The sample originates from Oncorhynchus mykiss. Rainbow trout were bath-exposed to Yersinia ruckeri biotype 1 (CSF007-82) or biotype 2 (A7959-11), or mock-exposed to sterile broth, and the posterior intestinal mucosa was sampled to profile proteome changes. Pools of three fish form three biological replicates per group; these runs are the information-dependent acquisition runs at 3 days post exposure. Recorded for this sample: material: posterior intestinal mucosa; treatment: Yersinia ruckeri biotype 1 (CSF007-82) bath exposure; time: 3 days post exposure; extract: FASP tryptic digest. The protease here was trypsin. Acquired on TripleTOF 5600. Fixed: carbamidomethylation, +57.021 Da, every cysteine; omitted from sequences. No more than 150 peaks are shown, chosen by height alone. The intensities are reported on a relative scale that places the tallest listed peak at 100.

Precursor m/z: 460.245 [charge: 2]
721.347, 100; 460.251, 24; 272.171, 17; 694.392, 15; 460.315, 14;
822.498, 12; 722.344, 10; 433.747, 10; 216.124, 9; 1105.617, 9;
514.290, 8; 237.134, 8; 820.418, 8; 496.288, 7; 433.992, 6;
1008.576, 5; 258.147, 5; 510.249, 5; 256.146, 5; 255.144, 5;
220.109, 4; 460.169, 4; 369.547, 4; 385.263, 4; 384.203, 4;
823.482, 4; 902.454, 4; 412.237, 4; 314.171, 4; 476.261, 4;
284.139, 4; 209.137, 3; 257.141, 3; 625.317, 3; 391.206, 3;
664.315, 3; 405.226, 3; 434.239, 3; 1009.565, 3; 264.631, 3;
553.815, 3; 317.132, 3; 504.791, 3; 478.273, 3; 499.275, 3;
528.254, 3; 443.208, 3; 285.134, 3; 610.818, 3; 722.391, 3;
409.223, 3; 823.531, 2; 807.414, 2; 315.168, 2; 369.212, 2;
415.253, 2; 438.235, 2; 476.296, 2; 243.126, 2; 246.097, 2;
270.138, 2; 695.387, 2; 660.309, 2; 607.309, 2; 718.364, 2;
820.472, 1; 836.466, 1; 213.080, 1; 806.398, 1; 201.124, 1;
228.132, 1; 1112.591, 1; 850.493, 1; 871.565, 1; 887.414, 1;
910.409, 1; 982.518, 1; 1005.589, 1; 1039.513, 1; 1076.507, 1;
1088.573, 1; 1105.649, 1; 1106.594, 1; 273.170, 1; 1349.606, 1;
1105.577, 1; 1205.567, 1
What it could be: {"VVGGMAMVR": "99%"}
Modifications: none | Calculated monoisotopic mass: 918.4779 Da | Intensity explained: 30% | Backbone bonds with an ion: 6 of 8 | Measured neutral mass: 918.475 Da | Order taken from the database: M7-R9
Peak assignments:
* 405.226 = y3
* 476.261 = y4
* 607.309 = y5
* 664.315 = y6
* 721.347 = y7
* 820.418 = y8
* 722.344 = y7 13C